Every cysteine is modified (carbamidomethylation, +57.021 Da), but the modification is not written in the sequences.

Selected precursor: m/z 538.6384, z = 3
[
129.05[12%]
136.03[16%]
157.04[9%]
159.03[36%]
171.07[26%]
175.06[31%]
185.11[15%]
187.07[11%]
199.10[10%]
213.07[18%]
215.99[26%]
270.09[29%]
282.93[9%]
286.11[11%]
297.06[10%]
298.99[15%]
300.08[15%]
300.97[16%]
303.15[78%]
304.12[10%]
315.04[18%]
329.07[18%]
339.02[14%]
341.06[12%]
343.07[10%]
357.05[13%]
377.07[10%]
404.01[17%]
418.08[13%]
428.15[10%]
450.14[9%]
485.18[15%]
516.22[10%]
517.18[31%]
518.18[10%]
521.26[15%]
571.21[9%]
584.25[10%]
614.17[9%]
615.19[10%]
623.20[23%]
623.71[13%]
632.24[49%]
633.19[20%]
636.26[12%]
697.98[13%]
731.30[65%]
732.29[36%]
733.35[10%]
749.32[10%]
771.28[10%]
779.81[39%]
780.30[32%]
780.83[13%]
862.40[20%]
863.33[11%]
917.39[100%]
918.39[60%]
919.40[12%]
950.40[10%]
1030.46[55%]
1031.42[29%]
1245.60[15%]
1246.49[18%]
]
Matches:
  LGVVSQLWVDVDKR [near certain]
Chemical formula: C73H120N20O21; Calculated mass: 1612.8937 Da; Error: -0.2 ppm; Intensity explained: 56%; Backbone bonds with an ion: 11 of 13; Taxon: Trichodesmium erythraeum; Measured neutral mass: 1612.893 Da
Identified fragments: y(1)-H2O 157.04 | imm W 159.03 | b(2) 171.07 | y(1) 175.06 | b(3) 270.09 | y(2)-NH3 286.11 | y(2) 303.15 | y(3) 418.08 | y(8)^2+ 516.22 | y(4) 517.18 | y(4) isotope 518.18 | b(6) 584.25 | y(5)-NH3 615.19 | y(10)^2+ 623.20 | y(5) 632.24 | y(5) isotope 633.19 | y(6) 731.30 | y(6) isotope 732.29 | y(7) 917.39 | y(7) isotope 918.39 | y(8) 1030.46 | y(8) isotope 1031.42 | y(10) 1245.60

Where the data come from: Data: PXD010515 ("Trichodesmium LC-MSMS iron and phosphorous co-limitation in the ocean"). Biological source: Trichodesmium erythraeum IMS101. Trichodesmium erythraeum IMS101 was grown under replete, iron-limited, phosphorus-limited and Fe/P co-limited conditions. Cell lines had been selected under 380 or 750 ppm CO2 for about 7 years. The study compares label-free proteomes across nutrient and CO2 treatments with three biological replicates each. The digesting enzyme was trypsin. Instrument: Orbitrap Fusion. Fragment tolerance: 0.5 m/z.